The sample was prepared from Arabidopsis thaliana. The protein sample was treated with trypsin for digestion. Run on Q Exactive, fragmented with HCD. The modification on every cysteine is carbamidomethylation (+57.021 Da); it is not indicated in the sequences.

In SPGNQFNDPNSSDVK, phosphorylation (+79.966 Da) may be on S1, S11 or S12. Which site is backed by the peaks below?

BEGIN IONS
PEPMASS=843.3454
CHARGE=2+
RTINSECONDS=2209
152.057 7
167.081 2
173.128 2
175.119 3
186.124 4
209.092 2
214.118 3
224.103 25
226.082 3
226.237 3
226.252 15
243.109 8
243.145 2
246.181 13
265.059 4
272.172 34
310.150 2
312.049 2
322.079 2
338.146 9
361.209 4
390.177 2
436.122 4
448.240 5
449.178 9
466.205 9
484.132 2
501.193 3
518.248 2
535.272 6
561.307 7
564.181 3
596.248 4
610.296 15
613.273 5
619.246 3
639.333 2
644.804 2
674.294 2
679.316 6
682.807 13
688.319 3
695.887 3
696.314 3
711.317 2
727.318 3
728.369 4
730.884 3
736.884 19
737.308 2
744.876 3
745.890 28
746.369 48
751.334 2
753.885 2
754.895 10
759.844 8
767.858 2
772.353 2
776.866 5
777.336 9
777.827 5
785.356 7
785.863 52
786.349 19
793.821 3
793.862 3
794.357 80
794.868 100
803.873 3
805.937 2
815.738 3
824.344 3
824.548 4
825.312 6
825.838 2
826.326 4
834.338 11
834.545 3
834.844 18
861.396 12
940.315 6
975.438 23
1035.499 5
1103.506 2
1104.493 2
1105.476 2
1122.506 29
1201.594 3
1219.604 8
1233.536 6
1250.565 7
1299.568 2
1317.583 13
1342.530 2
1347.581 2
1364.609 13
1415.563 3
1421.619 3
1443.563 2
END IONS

It is on S1, making the peptide S(ph)PGNQFNDPNSSDVK. Placement on S1 fits y7 at 746.369, y9 at 975.438 and y10 at 1122.506; placement on S11 does not. Looking at y7 at 746.369, y9 at 975.438 and y10 at 1122.506, the match is with S1, not with S12.

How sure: confident, 99%
Fragment annotation: [(246.18, "y2"), (361.21, "y3"), (448.24, "y4"), (535.27, "y5"), (746.37, "y7"), (861.40, "y8"), (975.44, "y9"), (1122.51, "y10"), (1250.57, "y11"), (1364.61, "y12"), (682.81, "y12++"), (1421.62, "y13"), (711.32, "y13++"), (759.84, "y14++"), (265.06, "b2"), (322.08, "b3"), (436.12, "b4"), (564.18, "b5"), (940.32, "b8"), (518.25, "y5-NH3"), (1104.49, "y10-H2O"), (1105.48, "y10-NH3"), (1233.54, "y11-NH3"), (1347.58, "y12-NH3"), (674.29, "y12-NH3++"), (751.33, "y14-NH3++"), (167.08, "b2-H3PO4"), (224.10, "b3-H3PO4"), (338.15, "b4-H3PO4"), (466.21, "b5-H3PO4"), (613.27, "b6-H3PO4"), (727.32, "b7-H3PO4"), (1342.53, "b13-H3PO4"), (794.36, "precursor-H3PO4++"), (834.34, "precursor-H2O++"), (243.11, "int(NQ)"), (390.18, "int(NQF)"), (501.19, "int(PNSSD)"), (834.84, "precursor-H2O++ M+1")]